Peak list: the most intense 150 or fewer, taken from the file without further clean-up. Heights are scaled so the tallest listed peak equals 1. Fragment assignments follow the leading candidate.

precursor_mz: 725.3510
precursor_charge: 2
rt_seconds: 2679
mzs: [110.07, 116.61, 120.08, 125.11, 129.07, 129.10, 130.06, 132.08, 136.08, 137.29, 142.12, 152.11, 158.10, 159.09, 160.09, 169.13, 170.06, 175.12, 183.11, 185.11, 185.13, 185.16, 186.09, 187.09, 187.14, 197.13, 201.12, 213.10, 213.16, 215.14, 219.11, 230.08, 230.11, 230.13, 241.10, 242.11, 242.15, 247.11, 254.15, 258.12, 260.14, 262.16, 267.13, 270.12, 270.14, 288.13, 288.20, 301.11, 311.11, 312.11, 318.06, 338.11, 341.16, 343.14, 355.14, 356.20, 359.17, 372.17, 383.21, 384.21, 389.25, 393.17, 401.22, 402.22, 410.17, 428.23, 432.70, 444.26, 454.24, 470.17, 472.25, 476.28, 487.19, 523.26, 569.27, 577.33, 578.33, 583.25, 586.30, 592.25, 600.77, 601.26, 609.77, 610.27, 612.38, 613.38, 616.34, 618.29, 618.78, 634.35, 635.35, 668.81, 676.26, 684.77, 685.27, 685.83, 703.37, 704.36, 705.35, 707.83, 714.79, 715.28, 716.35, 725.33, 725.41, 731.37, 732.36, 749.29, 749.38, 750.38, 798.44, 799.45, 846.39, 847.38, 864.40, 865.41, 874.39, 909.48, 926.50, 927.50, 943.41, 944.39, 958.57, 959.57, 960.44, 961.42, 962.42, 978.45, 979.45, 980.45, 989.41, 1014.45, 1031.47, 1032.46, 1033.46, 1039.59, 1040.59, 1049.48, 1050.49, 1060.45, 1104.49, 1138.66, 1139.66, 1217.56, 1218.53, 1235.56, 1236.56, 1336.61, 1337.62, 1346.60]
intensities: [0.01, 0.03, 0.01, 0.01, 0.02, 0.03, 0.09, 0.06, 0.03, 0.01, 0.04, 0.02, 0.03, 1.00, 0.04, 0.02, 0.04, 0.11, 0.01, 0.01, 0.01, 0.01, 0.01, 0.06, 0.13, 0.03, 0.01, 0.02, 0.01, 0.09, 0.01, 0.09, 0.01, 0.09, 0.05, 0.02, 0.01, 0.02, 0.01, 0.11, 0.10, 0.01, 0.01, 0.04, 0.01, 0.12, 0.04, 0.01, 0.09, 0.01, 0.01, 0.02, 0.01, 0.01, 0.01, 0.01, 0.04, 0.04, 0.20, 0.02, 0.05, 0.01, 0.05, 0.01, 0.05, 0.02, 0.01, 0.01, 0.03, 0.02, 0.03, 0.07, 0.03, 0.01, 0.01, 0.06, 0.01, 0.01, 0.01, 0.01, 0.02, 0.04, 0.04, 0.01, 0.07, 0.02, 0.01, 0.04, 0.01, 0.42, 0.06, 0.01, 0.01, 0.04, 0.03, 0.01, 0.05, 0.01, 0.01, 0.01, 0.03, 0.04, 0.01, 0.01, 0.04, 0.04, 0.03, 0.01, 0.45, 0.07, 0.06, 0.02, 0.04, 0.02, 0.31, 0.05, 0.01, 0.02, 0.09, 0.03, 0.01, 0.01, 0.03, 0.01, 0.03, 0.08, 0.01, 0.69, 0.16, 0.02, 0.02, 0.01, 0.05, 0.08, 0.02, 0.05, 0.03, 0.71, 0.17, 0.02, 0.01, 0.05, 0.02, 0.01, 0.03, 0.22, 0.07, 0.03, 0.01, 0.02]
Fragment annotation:
mz,ion
159.09,W immonium
1049.48,y10
978.45,y9
749.38,y7
634.35,y6
864.40,y8
1235.56,y11
383.21,b3-H2O
1050.49,y10 iso1
979.45,y9 iso1
187.14,a2
288.13,internal TW
258.12,internal WA
175.12,y1
260.14,internal TW-CO
230.13,internal WA-CO
215.14,b2
961.42,y9-NH3
1032.46,y10-NH3
750.38,y7 iso1
1236.56,y11 iso1
476.28,y4
577.33,y5
635.35,y6 iso1
865.41,y8 iso1
389.25,y3
401.22,b3
1031.47,y10-H2O
359.17,internal TWA
731.37,y7-H2O
618.29,y11++
288.20,y2
372.17,internal WAN
270.12,internal TW-H2O
609.77,y11-NH3++
160.09,W immonium iso1
846.39,y8-H2O
960.44,y9-H2O
1336.61,y12
197.13,b2-H2O
454.24,b4-H2O
1218.53,y11-NH3
487.19,internal WAND
732.36,y7-NH3
472.25,b4
384.21,b3-H2O iso1
847.38,y8-NH3
1033.46,y10-NH3 iso1
980.45,y9 iso2
610.27,y11-NH3++ iso1
1337.62,y12 iso1
186.09,internal AN
962.42,y9-NH3 iso1
301.11,internal AND
341.16,internal TWA-H2O
616.34,y6-H2O
586.30,b5
668.81,y12++
402.22,b3 iso1
432.70,y8++
578.33,y5 iso1
569.27,b5-NH3
444.26,a4
1217.56,y11-H2O
716.35,precursor-H2O++
618.78,y11++ iso1
Suggested sequence: LTWANDDGTSTIR
Match confidence: firm
Chemical formula: C61H96N18O23
Matched intensity: 76%
Backbone bonds with an ion: 12 of 12
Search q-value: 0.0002
Order taken from the database: none

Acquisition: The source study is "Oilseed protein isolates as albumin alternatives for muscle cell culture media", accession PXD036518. The sample: organism: Glycine max; material: soybean protein isolate; extract: alkaline extraction, acid precipitation, soluble at pH 7.2, ultrafiltration 3 kDa. Proteins were subjected to digestion with trypsin. Instrument used: Orbitrap Exploris 480. Fragmentation used: HCD.